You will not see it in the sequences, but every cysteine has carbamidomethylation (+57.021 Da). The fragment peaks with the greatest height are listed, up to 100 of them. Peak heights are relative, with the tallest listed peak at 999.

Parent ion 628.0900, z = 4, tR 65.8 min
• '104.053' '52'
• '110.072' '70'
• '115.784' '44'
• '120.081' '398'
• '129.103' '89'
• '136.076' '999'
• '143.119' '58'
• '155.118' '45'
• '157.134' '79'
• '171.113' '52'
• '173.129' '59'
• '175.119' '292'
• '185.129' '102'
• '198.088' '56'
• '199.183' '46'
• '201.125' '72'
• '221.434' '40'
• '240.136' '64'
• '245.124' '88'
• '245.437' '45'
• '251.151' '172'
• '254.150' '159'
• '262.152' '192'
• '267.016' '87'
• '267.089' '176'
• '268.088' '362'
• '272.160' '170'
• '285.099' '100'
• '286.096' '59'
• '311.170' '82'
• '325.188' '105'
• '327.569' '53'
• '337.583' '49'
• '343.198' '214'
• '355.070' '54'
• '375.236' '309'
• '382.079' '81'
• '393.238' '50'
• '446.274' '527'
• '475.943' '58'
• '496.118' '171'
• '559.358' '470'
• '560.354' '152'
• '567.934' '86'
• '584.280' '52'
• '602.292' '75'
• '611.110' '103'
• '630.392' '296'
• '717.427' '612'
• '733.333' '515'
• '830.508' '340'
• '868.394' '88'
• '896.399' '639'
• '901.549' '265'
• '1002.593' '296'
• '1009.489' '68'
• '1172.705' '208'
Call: IHSTYMYLAGSIGLTALSAIAISR
Reliability: firm
Formula: C113H185N29O33S; Mass error: -4.0 ppm; Explained intensity: 73%; Bonds covered: 16 of 23; Source protein: Growth hormone-inducible transmembrane protein (GHITM, Q9H3K2); Location: 124-147; Species: Homo sapiens; Measured neutral mass: 2508.331 Da; Residues whose order the peaks leave open: I1-H2, S3-Y5, A9-I12, G13-L14
Fragment matches: immonium M at 104.053; immonium H at 110.072; immonium Y at 136.076; internal-IG-CO at 143.119; internal-LA-CO at 157.134; internal-IG at 171.113; internal-SI-CO at 173.129; y1 at 175.119; internal-LA at 185.129; internal-SI at 201.125; y2-NH3 at 245.124; b2 at 251.151; internal-GLT-H2O at 254.150; y2 at 262.152; internal-GLT at 272.160; internal-GLTA at 343.198; y3 at 375.236; y4 at 446.274; y5 at 559.358; b5-H2O at 584.280; b5 at 602.292; y6 at 630.392; y7 at 717.427; b6 at 733.333; y8 at 830.508; b7 at 896.399; y9 at 901.549; y10 at 1002.593; b8 at 1009.489; y12 at 1172.705

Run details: organism=Homo sapiens. The sample: material: ejaculated spermatozoa. Enzyme used for proteolysis: trypsin. For these spectra the fragmentation method was HCD.